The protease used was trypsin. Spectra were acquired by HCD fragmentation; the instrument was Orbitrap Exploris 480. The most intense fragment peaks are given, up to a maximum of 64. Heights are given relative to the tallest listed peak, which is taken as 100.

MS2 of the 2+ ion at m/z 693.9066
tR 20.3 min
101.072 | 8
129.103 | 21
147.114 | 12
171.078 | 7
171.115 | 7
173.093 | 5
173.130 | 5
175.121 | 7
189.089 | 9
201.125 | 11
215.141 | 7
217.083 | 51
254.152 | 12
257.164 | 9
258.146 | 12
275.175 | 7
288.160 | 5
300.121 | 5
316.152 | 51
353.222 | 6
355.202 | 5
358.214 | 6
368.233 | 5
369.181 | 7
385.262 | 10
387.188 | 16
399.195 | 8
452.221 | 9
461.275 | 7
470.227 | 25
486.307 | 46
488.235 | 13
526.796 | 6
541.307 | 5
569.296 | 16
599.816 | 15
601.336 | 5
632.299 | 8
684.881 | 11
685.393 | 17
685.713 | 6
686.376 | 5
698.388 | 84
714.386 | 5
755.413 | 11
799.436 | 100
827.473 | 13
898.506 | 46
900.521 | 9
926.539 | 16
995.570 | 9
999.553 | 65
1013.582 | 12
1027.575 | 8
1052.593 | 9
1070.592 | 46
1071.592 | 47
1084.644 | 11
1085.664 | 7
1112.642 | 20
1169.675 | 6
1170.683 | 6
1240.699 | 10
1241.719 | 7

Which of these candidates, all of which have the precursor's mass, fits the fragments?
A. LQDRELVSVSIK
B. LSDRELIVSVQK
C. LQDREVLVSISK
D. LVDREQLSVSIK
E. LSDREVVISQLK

B = LSDRELIVSVQK. b and y ions matched in the spectrum: 3 for A, 11 for B, 2 for C, 2 for D and 6 for E.

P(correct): 0.99
Fragment assignments: {"147.114": "y1", "275.175": "y2", "461.275": "y4", "201.125": "b2", "316.152": "b3", "714.386": "b6", "827.473": "b7", "926.539": "b8", "1013.582": "b9", "1112.642": "b10", "1240.699": "b11", "129.103": "y1-H2O", "257.164": "y2-H2O", "258.146": "y2-NH3", "1169.675": "y10-NH3", "995.570": "b9-H2O", "173.130": "a2", "288.160": "a3", "1084.644": "a10", "685.393": "precursor-NH3^2+", "101.072": "Imm-Q", "1170.683": "y10-NH3 M+1"}
Apparently also in the isolation window: TDVATVTPDTPLR (2+, m/z 693.37): y1 175.121, b2 217.083, y3 385.262, b4 387.188, y4 486.307, y5 601.336, y6 698.388, y7 799.436, y8 898.506, y9 999.553, y10 1070.592